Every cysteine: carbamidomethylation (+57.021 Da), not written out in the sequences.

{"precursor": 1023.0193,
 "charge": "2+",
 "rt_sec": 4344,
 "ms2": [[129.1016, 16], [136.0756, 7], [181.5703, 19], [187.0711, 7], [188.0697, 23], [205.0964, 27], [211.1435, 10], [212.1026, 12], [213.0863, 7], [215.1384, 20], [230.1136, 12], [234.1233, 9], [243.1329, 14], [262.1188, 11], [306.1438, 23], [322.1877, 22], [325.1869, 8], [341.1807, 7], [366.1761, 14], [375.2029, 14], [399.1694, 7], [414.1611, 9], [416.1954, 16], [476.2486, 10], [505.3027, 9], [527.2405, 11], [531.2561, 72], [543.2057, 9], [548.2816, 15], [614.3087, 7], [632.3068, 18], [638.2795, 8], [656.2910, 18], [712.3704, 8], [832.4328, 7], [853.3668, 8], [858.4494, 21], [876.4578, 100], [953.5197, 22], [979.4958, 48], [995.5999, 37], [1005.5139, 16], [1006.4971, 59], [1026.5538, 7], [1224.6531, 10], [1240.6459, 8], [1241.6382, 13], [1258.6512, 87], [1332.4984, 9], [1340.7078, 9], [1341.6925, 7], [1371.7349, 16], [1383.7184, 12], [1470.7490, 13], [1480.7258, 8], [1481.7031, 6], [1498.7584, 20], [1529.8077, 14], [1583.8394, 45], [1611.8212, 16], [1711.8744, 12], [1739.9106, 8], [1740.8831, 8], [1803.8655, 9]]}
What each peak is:
* 205.10 = y1 +W
* 306.14 = y2 +T
* 1258.65 = y11
* 1371.73 = y12 +I
* 1529.81 = y14 +GT
* 858.45 = y16²⁺ +GE
* 243.13 = b2 +IE
* 1498.76 = b15
* 1611.82 = b16 +I
* 1739.91 = b17 +Q
* 416.20 = y3-H2O
* 1240.65 = y11-H2O
* 1241.64 = y11-NH3
* 656.29 = b7-H2O
* 1480.73 = b15-H2O
* 1481.70 = b15-NH3
* 215.14 = a2
* 1470.75 = a15
* 1583.84 = a16
Proposed peptide: IESGEGTIPVRSNASIQTW 0.99
PTMs: none
Chemical formula: C88H141N25O31
Mass error: +0.7 ppm
Protein match: Double-stranded RNA-specific editase 1 (ADARB1, P78563)
Protein positions: 524-542
Taxon: Homo sapiens
Order not fixed by the main ion series: I1-E2, G4-E5, G6-T7, P9-S15

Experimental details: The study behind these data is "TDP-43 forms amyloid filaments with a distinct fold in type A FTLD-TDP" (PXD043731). Taxon: Homo sapiens. Sarkosyl-insoluble, pronase-treated TDP-43 filaments dissolved in HFIP, reduced, alkylated, chymotrypsin-digested, STAGE-tip fractionated; nanoLC C18 (HSS T3) on Orbitrap Eclipse, DDA HCD MS2. Enzyme used for proteolysis: chymotrypsin. Run on Orbitrap Eclipse, fragmented with HCD.